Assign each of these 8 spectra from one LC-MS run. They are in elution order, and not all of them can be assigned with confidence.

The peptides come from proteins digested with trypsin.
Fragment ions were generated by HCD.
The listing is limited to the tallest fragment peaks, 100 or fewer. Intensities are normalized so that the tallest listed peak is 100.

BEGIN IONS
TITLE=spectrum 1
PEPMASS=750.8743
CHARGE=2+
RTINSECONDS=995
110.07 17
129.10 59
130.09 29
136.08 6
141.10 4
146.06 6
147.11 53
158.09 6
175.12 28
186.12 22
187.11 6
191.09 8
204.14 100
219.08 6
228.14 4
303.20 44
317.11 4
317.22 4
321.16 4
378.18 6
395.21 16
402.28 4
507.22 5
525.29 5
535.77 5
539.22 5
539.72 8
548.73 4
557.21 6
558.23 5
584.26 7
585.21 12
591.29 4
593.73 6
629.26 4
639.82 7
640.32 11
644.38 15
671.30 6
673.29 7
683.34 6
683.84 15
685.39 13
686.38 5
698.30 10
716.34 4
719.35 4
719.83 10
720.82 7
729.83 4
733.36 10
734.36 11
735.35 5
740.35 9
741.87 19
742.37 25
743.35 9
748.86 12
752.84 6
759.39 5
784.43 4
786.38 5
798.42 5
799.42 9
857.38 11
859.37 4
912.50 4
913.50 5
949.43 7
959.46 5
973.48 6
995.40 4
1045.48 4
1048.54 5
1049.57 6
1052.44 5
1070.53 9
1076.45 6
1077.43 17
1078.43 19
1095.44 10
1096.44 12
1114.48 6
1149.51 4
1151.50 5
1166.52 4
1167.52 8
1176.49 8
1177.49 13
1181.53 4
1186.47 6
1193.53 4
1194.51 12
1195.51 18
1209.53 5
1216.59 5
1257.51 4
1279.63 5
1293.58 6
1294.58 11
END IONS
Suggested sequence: QRQEAEDAGEVLR, probability 90%
Identified fragments: 175.12: y1+ +R | 644.38: y6+ | 759.39: y7+ +D | 1216.59: y11+ | 857.38: b7+ | 1114.48: b10+ +AGE | 158.09: y1-NH3+ | 1070.53: y10-H2O+ | 535.77: y10-H2O++ | 548.73: b10-H2O++ | 741.87: precursor-H2O++ | 742.37: precursor-NH3++

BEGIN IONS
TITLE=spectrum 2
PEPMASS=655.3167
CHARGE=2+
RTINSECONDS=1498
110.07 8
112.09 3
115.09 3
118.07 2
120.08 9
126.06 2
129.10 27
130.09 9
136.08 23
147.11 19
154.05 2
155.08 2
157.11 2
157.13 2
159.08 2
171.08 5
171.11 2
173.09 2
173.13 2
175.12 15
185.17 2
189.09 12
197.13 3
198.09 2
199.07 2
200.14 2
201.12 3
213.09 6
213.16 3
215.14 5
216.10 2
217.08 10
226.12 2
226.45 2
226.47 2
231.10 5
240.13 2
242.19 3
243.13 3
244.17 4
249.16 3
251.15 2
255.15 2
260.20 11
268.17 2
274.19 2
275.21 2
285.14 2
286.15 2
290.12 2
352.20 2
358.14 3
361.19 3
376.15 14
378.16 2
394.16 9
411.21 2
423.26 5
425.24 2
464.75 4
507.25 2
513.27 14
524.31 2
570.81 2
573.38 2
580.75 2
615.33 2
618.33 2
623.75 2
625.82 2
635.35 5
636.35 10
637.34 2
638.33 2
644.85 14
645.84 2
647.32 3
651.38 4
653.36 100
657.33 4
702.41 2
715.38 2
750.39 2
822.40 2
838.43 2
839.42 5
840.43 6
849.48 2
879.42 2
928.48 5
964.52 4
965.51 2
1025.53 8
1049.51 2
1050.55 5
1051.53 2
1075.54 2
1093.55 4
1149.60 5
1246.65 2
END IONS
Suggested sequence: SEEDFENALKK, probability 99%
Identified fragments: 147.11: y1+ +K | 275.21: y2+ +K | 573.38: y5+ +NAL | 702.41: y6+ +E | 849.48: y7+ +F | 425.24: y7++ | 964.52: y8+ +D | 1093.55: y9+ +E | 217.08: b2+ +SE | 129.10: y1-H2O+ | 130.09: y1-NH3+ | 1075.54: y9-H2O+ | 199.07: b2-H2O+ | 189.09: a2+ | 120.08: imm(F)

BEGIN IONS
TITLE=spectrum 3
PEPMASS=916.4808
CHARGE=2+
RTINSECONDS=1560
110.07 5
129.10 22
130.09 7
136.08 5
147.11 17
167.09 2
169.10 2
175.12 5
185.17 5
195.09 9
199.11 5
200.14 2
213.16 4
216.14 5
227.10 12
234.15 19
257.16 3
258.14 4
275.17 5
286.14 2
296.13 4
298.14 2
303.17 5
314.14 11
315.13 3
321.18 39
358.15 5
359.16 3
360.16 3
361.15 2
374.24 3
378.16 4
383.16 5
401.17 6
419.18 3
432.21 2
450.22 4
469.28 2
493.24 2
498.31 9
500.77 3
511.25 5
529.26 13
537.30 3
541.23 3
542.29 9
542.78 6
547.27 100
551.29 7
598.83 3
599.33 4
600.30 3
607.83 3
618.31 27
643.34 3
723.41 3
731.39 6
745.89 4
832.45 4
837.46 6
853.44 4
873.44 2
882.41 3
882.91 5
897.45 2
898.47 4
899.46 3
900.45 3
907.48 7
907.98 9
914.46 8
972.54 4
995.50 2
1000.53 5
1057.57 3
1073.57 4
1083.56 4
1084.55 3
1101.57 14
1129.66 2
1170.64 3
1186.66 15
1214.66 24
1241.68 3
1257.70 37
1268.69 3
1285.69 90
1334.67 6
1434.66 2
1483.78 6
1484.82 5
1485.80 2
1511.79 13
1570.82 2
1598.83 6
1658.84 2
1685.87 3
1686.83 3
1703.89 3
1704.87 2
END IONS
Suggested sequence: LVERPQNYTLAPESSK, probability 70%; or LVERPQNYTIAPESSK, probability 30%
Identified fragments, taking the likeliest candidate: 147.11: y1+ +K | 234.15: y2+ +S | 321.18: y3+ +S | 450.22: y4+ +E | 547.27: y5+ +P | 618.31: y6+ +A | 731.39: y7+ +L | 832.45: y8+ +T | 995.50: y9+ +Y | 1334.67: y12+ +PQN | 745.89: y13++ +R | 213.16: b2+ +LV | 498.31: b4+ +ER | 723.41: b6+ +PQ | 837.46: b7+ +N | 1000.53: b8+ +Y | 500.77: b8++ | 1101.57: b9+ +T | 551.29: b9++ | 1214.66: b10+ +L | 607.83: b10++ | 1285.69: b11+ +A | 643.34: b11++ | 1511.79: b13+ +PE | 1598.83: b14+ +S | 1685.87: b15+ +S | 129.10: y1-H2O+ | 130.09: y1-NH3+ | 216.14: y2-H2O+ | 303.17: y3-H2O+ | 432.21: y4-H2O+ | 529.26: y5-H2O+ | 600.30: y6-H2O+ | 1083.56: b9-H2O+ | 1084.55: b9-NH3+ | 598.83: b10-H2O++ | 185.17: a2+ | 1186.66: a10+ | 1257.70: a11+ | 1570.82: a14+ | 907.48: precursor-H2O++ | 907.98: precursor-NH3++ | 169.10: int(AP) | 199.11: int(PE-CO) | 227.10: int(PE) | 296.13: int(PES-H2O) | 298.14: int(APE) | 314.14: int(PES) | 401.17: int(PESS) | 136.08: imm(Y) | 599.33: b10-H2O++ 13C

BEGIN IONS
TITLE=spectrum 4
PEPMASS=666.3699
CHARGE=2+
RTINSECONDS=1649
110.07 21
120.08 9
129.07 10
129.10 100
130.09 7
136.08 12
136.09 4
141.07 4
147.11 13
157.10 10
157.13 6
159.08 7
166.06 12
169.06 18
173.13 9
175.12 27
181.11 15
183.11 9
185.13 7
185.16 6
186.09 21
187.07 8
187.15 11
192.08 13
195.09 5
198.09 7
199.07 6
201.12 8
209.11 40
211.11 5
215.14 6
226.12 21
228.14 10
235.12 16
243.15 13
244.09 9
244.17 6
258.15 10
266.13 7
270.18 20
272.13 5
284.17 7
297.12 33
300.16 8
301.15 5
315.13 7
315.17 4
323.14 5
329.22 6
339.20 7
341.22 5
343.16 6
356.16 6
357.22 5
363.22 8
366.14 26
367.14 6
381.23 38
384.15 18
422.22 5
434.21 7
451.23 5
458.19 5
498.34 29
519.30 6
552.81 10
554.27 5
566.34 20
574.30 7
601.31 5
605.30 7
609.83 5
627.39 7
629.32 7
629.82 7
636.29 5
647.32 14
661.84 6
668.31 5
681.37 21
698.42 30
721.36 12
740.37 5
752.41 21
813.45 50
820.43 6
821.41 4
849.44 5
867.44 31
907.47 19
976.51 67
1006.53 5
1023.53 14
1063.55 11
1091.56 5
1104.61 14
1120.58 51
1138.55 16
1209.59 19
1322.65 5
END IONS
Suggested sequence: INKYDAEPLLR, probability 99%
Identified fragments: 175.12: y1+ +R | 498.34: y4+ +PLL | 627.39: y5+ +E | 698.42: y6+ +A | 813.45: y7+ +D | 976.51: y8+ +Y | 1104.61: y9+ +K | 552.81: y9++ | 609.83: y10++ +N | 228.14: b2+ +IN | 519.30: b4+ +KY | 601.31: y10-NH3++ | 211.11: b2-NH3+ | 339.20: b3-NH3+ | 136.08: imm(Y)
Further peaks fit a co-eluting peptide: AHGGVSVFGGVGER [z=2] - 209.11: b2+ | 266.13: b3+ | 422.22: b5+ | 574.30: y6+ | 721.36: y7+ | 820.43: y8+ | 907.47: y9+ | 1120.58: y12+

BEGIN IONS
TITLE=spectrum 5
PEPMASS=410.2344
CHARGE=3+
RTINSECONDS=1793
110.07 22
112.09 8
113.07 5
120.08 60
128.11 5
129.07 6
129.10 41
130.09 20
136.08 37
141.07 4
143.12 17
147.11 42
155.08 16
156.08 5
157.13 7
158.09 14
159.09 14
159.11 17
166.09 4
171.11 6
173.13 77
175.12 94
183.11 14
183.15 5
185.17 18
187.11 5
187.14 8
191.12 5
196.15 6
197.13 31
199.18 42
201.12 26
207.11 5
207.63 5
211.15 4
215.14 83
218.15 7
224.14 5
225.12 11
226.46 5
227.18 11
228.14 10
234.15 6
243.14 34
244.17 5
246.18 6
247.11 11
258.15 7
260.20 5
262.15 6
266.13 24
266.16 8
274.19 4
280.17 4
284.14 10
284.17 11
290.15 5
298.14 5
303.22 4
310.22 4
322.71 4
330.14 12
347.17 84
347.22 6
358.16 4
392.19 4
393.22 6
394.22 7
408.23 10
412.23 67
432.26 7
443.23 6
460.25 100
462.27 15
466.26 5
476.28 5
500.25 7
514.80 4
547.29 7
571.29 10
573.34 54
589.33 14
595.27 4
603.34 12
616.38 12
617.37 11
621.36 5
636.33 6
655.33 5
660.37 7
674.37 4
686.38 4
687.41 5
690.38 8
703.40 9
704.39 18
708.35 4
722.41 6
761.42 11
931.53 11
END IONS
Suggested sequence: SLPGLTIDEKR, probability 50%; or SLPGITIDEKR, probability 50%
Identified fragments, taking the likeliest candidate: 175.12: y1+ +R | 303.22: y2+ +K | 432.26: y3+ +E | 547.29: y4+ +D | 660.37: y5+ +I | 761.42: y6+ +T | 931.53: y8+ +GL | 466.26: y8++ | 514.80: y9++ +P | 201.12: b2+ +SL | 158.09: y1-NH3+ | 207.63: y3-H2O++ | 183.11: b2-H2O+ | 280.17: b3-H2O+ | 173.13: a2+ | 112.09: imm(R-NH3)

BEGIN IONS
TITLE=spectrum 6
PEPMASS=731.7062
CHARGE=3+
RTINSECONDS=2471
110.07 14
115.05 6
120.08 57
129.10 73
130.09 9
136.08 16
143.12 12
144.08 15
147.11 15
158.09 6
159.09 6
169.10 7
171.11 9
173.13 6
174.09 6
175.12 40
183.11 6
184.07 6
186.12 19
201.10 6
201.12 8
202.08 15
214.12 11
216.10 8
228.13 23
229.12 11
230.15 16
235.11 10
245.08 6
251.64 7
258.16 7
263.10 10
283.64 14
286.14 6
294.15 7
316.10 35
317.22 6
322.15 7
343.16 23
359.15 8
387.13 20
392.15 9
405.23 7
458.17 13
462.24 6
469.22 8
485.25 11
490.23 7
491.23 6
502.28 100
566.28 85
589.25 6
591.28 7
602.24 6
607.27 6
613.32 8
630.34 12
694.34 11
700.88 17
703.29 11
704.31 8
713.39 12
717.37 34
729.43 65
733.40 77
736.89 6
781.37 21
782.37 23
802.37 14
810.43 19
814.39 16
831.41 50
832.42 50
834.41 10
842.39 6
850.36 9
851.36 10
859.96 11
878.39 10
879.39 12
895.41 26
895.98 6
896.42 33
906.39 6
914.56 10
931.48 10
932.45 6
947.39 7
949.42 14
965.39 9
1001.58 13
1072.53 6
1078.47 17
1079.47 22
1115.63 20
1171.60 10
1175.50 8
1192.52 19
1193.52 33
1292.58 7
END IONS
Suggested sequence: QGM(ox)AAVFDEINSGKPVTSGLR, probability 90%
Identified fragments: 175.12: y1+ +R | 729.43: y7+ | 1001.58: y10+ +SGK | 1115.63: y11+ +N | 736.89: y14++ +DEI | 810.43: y15++ +F | 859.96: y16++ +V | 965.39: b9+ | 1078.47: b10+ +I | 1192.52: b11+ +N | 781.37: b15++ | 316.10: b3-NH3+ | 387.13: b4-NH3+ | 458.17: b5-NH3+ | 704.31: b7-NH3+ | 947.39: b9-H2O+ | 1175.50: b11-NH3+ | 158.09: a2+ | 392.15: int(FDE) | 120.08: imm(F) | 1079.47: b10+ 13C

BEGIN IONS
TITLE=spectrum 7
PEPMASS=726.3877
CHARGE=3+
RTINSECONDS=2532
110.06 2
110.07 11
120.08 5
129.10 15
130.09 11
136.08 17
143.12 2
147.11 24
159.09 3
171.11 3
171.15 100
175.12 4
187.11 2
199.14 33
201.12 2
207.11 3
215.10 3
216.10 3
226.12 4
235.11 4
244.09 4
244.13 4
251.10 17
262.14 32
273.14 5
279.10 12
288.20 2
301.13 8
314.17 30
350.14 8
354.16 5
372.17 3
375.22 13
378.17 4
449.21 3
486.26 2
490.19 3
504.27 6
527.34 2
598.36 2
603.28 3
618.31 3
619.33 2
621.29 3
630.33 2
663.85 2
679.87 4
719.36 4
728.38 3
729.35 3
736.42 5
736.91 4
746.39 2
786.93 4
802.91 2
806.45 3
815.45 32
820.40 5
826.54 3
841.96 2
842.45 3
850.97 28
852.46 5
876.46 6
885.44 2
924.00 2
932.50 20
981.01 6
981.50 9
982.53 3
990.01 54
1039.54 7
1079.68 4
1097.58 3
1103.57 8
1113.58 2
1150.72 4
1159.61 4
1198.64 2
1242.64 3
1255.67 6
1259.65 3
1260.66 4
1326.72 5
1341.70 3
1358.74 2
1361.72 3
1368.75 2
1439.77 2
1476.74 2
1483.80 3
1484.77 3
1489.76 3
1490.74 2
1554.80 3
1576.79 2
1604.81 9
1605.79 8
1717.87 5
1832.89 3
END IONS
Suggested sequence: VVDYAGTLVRPSVTTNEIDK, probability 99%
Identified fragments: 147.11: y1+ +K | 262.14: y2+ +D | 375.22: y3+ +I | 504.27: y4+ +E | 618.31: y5+ +N | 719.36: y6+ +T | 820.40: y7+ +T | 1103.57: y10+ +PSV | 1259.65: y11+ +R | 630.33: y11++ | 1358.74: y12+ +V | 679.87: y12++ | 736.42: y13++ +L | 786.93: y14++ +T | 815.45: y15++ +G | 850.97: y16++ +A | 932.50: y17++ +Y | 990.01: y18++ +D | 1039.54: y19++ +V | 199.14: b2+ +VV | 314.17: b3+ +D | 129.10: y1-H2O+ | 130.09: y1-NH3+ | 244.13: y2-H2O+ | 486.26: y4-H2O+ | 1242.64: y11-NH3+ | 1341.70: y12-NH3+ | 806.45: y15-H2O++ | 841.96: y16-H2O++ | 842.45: y16-NH3++ | 981.01: y18-H2O++ | 981.50: y18-NH3++ | 171.15: a2+ | 187.11: int(SV) | 201.12: int(VT) | 207.11: int(YA-CO) | 215.10: int(VD) | 216.10: int(TN) | 235.11: int(YA) | 244.09: int(NE) | 251.10: int(DY-CO) | 279.10: int(DY) | 350.14: int(DYA) | 378.17: int(VDY) | 449.21: int(VDYA) | 136.08: imm(Y) | 1260.66: y11+ 13C

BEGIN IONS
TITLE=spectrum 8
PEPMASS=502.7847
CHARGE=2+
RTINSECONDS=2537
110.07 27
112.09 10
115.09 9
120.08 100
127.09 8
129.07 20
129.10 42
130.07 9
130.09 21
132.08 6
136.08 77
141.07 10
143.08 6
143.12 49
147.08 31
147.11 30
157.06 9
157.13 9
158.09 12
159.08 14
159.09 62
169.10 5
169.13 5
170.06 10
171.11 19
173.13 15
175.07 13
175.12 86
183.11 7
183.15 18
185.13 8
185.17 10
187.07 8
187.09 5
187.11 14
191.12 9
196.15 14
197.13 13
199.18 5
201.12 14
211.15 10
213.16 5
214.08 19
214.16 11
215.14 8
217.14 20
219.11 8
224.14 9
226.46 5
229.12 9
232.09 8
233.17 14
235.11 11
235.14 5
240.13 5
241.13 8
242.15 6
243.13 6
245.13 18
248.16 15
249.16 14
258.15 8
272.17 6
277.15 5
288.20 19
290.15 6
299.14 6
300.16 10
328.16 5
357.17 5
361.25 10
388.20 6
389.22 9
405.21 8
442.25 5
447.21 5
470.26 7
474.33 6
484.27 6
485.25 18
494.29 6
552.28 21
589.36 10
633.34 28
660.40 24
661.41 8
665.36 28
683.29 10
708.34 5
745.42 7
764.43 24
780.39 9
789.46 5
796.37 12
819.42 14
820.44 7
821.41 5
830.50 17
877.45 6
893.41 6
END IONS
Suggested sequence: SSGLADILTK, probability 90%
Identified fragments: 147.11: y1+ +K | 248.16: y2+ +T | 361.25: y3+ +L | 474.33: y4+ +I | 589.36: y5+ +D | 660.40: y6+ +A | 830.50: y8+ +GL | 175.07: b2+ +SS | 232.09: b3+ +G | 129.10: y1-H2O+ | 130.09: y1-NH3+ | 157.06: b2-H2O+ | 214.08: b3-H2O+ | 147.08: a2+